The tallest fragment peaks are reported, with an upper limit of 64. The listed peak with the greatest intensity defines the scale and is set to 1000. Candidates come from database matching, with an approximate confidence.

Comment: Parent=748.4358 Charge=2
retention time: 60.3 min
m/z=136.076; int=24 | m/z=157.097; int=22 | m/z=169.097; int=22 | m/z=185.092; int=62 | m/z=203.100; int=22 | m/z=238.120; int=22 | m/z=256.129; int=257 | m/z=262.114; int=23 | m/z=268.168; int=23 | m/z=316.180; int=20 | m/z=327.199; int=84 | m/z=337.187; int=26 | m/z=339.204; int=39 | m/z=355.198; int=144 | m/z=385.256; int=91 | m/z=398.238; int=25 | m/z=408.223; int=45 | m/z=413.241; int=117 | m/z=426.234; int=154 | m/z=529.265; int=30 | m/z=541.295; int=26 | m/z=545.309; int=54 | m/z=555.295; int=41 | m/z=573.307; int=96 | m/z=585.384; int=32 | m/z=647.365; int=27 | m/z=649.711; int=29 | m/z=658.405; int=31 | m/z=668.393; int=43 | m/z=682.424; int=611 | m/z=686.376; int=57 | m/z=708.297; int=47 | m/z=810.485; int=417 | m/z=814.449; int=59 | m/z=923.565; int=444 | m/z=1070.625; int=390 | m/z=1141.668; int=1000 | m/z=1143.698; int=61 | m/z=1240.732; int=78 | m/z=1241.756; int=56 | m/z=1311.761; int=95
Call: SPAVAFLQPSIPLR [confident, 99%]
PTMs: none
Monoisotopic mass: 1494.8558 Da
Error: +0.8 ppm
Matched intensity: 88%
Bonds covered: 8 of 13
Order not shown by the fragments: S1-P2, P9-I11, P12-R14
Fragment annotation: 157.097 a2, 169.097 PA internal, 185.092 b2, 238.120 b3-H2O, 256.129 b3, 327.199 a4, 337.187 b4-H2O, 339.204 LQP internal, 355.198 b4, 385.256 y3, 398.238 a5, 408.223 b5-H2O, 426.234 b5, 545.309 a6, 555.295 b6-H2O, 573.307 b6, 682.424 y6, 686.376 b7, 810.485 y7, 814.449 b8, 923.565 y8, 1070.625 y9, 1141.668 y10, 1240.732 y11, 1311.761 y12

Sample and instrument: The sample was prepared from Drosophila melanogaster. Protease: trypsin. Recorded on Orbitrap Fusion Lumos.